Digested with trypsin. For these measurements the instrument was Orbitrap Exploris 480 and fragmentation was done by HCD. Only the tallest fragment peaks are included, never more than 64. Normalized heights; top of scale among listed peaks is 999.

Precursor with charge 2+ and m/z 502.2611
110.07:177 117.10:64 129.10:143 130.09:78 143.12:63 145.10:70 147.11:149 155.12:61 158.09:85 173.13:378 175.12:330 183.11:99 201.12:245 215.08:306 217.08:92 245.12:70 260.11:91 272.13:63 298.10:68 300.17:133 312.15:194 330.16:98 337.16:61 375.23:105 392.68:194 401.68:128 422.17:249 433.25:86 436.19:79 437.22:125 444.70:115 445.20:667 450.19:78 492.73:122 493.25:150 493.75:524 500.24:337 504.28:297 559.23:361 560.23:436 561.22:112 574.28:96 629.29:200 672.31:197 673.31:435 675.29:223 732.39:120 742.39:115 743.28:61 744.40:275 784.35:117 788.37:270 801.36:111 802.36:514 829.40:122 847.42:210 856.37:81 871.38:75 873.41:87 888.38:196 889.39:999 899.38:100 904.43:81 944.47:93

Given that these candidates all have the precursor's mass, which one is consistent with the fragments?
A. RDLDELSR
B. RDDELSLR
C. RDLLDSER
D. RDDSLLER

A, RDLDELSR.

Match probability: 0.99
Peak identities: 158.09 -> y1-NH3 | 175.12 -> y1 | 245.12 -> y2-NH3 | 272.13 -> b2 | 312.15 -> internal ELS-H2O | 330.16 -> internal ELS | 375.23 -> y3 | 493.25 -> precursor-H2O++ | 493.75 -> precursor-NH3++ | 500.24 -> b4 | 504.28 -> y4 | 629.29 -> b5 | 732.39 -> y6 | 829.40 -> b7 | 847.42 -> y7